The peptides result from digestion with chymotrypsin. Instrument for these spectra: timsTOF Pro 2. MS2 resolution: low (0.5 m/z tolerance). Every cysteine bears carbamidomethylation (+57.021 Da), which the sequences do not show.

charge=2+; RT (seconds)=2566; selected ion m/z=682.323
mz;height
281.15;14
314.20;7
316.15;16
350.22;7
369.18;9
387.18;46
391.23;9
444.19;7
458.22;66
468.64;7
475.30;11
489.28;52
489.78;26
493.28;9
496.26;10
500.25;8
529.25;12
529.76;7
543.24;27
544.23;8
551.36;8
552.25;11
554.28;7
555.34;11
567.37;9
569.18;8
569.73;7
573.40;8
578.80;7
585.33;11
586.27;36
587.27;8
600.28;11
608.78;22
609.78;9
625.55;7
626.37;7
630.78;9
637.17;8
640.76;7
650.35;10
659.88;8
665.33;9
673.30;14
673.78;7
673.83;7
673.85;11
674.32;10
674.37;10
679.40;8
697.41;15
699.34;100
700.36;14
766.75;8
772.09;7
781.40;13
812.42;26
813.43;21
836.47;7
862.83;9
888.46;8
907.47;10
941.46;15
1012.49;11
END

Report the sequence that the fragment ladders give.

Neutral precursor mass: 1362.631 Da, from m/z 682.323 at charge 2+.

The y-ion series, read from the C-terminus, with a start of 19.018 (water plus a proton):
y2 281.15: +262.13 = maybe D + F, or D + M(+15.99), or M + M, or V + Y; order not shown
y? 552.25: +271.10 = maybe D + R; order not shown
y? 665.33: +113.08 = L/I
Gap between the last y ion and the whole peptide (MH+): 698.31 = a gap, left open

b ions: N-terminus first, starting mass one proton (1.007):
b? 316.15: +315.14 = maybe E + W; order not shown
b? 387.18: +71.03 = A
b? 458.22: +71.04 = A
b? 586.27: +128.05 = K/Q
b? 699.34: +113.07 = L/I
b? 812.42: +113.08 = L/I
b? 941.46: +129.04 = E
b? 1012.49: +71.03 = A
How far from the last b ion to MH+ minus water? 333.14 = maybe F + W, or M(+15.99) + W; order not shown

Across the two ladders, b 1012.49 to the complement of y 281.15: 71.01 = A

So far the sequence reads <gap 315.14>AA(K/Q)LLEAA<gap 262.13>, with masses in place of the unread parts. Any L could be I.

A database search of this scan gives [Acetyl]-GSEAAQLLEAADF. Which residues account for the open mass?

315.14 = [Acetyl]-GSE (calculated 315.107)
262.13 = DF (calculated 262.095)
Peptide mass: 1362.630 Da (calculated).

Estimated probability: 0.99
Fragment annotation: 699.34 is b7, 458.22 is b5, 387.18 is b4, 586.27 is b6, 812.42 is b8, 316.15 is b3, 941.46 is b9, 673.30 is prec-H2O++, 700.36 is b7 isotope, 281.15 is y2, 1012.49 is b10, 552.25 is y5, 665.33 is y6, 369.18 is b4-H2O, 587.27 is b6 isotope, 569.18 is b6-NH3, 888.46 is y8-H2O